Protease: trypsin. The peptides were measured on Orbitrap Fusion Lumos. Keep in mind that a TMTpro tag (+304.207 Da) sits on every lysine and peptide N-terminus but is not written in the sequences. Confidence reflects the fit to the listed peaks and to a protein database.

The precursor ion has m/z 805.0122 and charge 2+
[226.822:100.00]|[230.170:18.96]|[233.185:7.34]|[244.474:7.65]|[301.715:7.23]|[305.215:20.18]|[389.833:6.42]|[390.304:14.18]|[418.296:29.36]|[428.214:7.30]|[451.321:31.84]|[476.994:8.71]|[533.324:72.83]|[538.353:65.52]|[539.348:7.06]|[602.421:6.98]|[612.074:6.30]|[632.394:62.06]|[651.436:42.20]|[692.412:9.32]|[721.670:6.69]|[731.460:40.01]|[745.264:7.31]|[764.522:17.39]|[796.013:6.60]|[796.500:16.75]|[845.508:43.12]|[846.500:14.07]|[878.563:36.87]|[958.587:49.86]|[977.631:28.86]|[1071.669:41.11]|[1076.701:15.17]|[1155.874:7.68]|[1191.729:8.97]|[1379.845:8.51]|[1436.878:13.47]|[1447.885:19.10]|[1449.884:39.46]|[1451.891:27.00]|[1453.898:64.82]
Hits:
1. LDVVNLISK (99%)
Share of listed intensity explained: 62% | Bond coverage: 8 of 8
Matched peaks: cleaved tag at 305.215, a1 at 390.304, b1 at 418.296, int(DVVN) at 428.214, y1 at 451.321, b2 at 533.324, y2 at 538.353, b3 at 632.394, y3 at 651.436, b4 at 731.460, y4 at 764.522, p-H2O²⁺ at 796.013, p-NH3²⁺ at 796.500, b5 at 845.508, y5 at 878.563, b6 at 958.587, y6 at 977.631, b7 at 1071.669, y7 at 1076.701, y8 at 1191.729